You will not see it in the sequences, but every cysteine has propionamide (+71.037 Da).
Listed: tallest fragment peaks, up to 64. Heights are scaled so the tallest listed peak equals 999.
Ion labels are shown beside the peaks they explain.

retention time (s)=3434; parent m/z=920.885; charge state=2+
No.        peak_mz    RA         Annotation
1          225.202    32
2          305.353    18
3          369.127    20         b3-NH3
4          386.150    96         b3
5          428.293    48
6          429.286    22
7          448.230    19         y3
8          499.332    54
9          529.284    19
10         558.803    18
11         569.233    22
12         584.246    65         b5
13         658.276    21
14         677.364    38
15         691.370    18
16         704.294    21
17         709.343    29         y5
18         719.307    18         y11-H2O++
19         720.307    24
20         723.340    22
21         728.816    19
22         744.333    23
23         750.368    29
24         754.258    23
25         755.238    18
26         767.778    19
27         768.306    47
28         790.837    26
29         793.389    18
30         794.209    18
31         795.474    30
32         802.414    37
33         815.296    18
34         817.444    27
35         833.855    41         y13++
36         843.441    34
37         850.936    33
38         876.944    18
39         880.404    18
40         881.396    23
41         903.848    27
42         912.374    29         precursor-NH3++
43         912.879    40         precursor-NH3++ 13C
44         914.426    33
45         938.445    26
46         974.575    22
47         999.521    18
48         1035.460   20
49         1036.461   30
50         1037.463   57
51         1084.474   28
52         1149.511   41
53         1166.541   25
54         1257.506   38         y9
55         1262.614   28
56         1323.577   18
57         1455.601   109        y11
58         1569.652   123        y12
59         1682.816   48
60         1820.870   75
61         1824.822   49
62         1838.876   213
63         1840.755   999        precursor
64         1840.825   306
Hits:
#1 CPNPTCENMNFSWR, probable
Molecular formula: C77H113N23O24S3
Share of listed intensity explained: 46%
Cleavages seen: 6 of 13
From protein: RNA-binding protein FUS (FUS, P35637)
Protein positions: 428-441

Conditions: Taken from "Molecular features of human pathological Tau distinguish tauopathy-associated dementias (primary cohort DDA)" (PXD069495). Species: Homo sapiens. The sample: material: cerebral cortex; clinical group: chronic traumatic encephalopathy; extract: sarkosyl-insoluble fraction. Digestion was done with trypsin. Mass spectrometer: timsTOF Pro.